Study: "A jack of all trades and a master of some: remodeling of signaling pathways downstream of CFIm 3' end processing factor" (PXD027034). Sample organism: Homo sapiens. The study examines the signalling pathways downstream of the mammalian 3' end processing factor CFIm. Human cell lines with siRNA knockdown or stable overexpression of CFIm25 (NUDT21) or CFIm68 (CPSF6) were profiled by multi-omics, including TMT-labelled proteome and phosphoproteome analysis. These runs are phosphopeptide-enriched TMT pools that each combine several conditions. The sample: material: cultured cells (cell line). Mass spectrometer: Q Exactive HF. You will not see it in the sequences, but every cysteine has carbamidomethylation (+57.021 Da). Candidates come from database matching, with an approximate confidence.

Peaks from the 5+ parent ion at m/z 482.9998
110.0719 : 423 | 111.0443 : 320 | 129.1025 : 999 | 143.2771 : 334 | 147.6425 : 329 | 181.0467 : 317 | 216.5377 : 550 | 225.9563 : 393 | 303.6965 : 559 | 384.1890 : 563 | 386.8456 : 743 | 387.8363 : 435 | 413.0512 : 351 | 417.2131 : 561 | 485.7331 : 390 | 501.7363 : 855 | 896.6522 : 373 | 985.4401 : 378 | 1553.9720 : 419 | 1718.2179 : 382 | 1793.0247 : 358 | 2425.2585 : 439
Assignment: no reliable match